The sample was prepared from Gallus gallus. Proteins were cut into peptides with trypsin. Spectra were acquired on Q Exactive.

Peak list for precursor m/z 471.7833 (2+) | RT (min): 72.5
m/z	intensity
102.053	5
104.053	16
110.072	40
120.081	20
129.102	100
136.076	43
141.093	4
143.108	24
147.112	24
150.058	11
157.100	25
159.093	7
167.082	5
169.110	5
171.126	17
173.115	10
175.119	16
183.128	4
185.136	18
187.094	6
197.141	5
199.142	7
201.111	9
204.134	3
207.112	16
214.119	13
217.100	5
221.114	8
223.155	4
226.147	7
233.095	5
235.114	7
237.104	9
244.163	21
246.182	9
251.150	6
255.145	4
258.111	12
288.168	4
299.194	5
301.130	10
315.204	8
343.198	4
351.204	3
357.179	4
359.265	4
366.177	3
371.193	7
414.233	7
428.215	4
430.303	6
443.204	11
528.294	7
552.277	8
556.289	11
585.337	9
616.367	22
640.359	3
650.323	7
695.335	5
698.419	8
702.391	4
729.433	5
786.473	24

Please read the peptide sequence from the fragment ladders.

The precursor at m/z 471.7833 with charge 2+ has a neutral mass of 941.552 Da.

With water plus a proton (19.018) as the starting point, the y ladder from the C-terminus reads:
y1 147.112: +128.094 = K
y2 246.182: +99.070 = V
y3 359.265: +113.083 = L/I
y4 430.303: +71.038 = A
y? 616.367: +186.064 = possibly W, or A + D, or E + G (order not shown)
y? 786.473: +170.106 = possibly A + V, or G + L/I (order not shown)
Mass difference, last y ion to MH+: 156.09 = possibly R, or G + V (order not shown)

Start at 1.007 (a proton) and follow the b series from the N-terminus:
b? 157.100: +156.093 = possibly R, or G + V (order not shown)
b? 214.119: +57.019 = G

From b 214.119, y 616.367 and the neutral mass: 113.08 = L/I

Reading, N- to C-terminus: {156.093}GL{186.064}ALVK (unresolved stretches are given as masses). Mass does not tell L from I, so L stands for either.

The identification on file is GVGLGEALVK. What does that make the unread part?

Gap 156.093 -> GV (156.090)
Gap 186.064 -> GE (186.064)
Peptide mass: 941.555 Da (calculated).

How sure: confident
Identified fragments:
| m/z | ion |
|---|---|
| 129.102 | a2 |
| 147.112 | y1 |
| 157.100 | b2 |
| 214.119 | b3 |
| 246.182 | y2 |
| 258.111 | internal GEA |
| 357.179 | internal GLGE |
| 359.265 | y3 |
| 371.193 | internal LGEA |
| 430.303 | y4 |
| 616.367 | y6 |
| 786.473 | y8 |